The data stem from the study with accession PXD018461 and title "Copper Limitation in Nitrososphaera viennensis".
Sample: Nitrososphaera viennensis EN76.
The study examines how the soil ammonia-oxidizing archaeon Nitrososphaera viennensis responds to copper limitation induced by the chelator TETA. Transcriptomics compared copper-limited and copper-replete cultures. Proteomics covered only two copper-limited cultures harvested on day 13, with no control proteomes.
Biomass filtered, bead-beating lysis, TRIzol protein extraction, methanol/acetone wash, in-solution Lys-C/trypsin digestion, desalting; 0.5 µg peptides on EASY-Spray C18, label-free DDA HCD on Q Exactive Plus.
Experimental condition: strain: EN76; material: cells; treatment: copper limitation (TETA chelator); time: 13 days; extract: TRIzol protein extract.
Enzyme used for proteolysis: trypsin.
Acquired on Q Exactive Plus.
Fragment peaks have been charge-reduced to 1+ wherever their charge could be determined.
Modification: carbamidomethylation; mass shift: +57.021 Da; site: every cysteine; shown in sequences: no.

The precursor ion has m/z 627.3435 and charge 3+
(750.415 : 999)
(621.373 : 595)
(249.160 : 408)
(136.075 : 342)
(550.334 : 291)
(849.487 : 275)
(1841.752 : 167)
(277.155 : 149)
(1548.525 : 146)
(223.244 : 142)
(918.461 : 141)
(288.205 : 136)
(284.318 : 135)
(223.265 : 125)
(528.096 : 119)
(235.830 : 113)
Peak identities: [(136.075, "Y immonium"), (249.160, "a(2)"), (277.155, "b(2)"), (288.205, "y(2)"), (550.334, "y(4)"), (621.373, "y(5)"), (750.415, "y(6)"), (849.487, "y(7)"), (918.461, "b(8)")]
Hits:
1. YIALAEQELVEAYVLR: 90%
Modified residues: none; Mass error: -0.2 ppm